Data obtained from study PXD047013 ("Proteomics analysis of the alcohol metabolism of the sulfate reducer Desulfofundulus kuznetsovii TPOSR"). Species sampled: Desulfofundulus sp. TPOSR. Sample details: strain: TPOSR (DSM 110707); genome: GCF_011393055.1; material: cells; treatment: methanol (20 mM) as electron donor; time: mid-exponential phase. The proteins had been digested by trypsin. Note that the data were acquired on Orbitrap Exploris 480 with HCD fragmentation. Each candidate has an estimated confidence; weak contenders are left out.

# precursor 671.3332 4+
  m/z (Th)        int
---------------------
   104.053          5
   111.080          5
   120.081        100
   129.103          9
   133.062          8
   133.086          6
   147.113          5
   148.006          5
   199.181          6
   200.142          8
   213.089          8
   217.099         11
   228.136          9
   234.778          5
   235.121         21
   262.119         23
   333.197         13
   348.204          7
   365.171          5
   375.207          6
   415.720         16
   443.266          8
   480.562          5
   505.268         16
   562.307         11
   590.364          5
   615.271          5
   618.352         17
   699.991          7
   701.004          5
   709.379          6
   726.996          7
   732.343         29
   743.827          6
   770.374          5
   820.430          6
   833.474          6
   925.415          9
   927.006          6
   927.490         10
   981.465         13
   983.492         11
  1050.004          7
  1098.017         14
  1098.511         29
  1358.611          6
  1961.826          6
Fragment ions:
- 147.113: y1+ +K
- 333.197: y2+ +W
- 820.430: y6+
- 983.492: y7+ +Y
- 1098.511: y8+ +D
- 615.271: y9++ +M
- 1358.611: y10+ +E
- 743.827: y11++ +Q
- 699.991: y16+++
- 1098.017: y17++ +P
- 732.343: y17+++
- 262.119: b2+ +FN
- 375.207: b3+ +L
- 129.103: y1-H2O+
- 200.142: internal NL-CO
- 228.136: internal NL
- 235.121: internal PH
- 348.204: internal IPH
- 104.053: immonium M
- 120.081: immonium F
Peptide call: FNLIPHIDVFQEMDYTKEEWK
How sure: 0.99
Mods: none
Formula: C125H180N28O36S
Bonds covered: 12 of 20
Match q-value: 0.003
Order not fixed by the main ion series: F1-N2, H6-F10, T16-E19